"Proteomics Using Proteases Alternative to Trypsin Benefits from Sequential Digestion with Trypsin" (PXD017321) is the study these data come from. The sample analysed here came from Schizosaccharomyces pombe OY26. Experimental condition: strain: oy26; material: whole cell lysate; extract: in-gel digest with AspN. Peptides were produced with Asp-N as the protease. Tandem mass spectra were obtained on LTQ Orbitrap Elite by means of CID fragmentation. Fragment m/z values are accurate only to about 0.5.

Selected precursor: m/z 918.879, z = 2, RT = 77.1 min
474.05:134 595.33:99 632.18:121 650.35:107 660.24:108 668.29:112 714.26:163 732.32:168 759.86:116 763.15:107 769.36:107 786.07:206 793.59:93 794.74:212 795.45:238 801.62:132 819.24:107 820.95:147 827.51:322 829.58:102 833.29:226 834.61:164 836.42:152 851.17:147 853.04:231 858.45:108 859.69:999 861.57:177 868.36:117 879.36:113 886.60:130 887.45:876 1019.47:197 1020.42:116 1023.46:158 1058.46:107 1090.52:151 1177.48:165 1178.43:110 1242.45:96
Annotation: 595.33 y5; 732.32 y6 +H; 833.29 y7 +T; 1019.47 y8 +W; 1090.52 y9 +A; 1177.48 y10 +S; 861.57 y14++; 474.05 b4; 660.24 b5 +W; 1242.45 b10; 859.69 b14++; 714.26 y6-H2O; 632.18 a5; 1020.42 y8 13C; 1178.43 y10 13C
Interpretation: DQDDWSAWTHM(ox)KAET
Reliability: 99%
Not ruled out: none found
Mods: oxidation on M11 | Calculated mass: 1835.7421 Da | Share of listed intensity explained: 41% | Bond coverage: 9 of 14 | Protein's organism: Schizosaccharomyces pombe | Residues whose order the peaks leave open: Q2-D4, M11-E14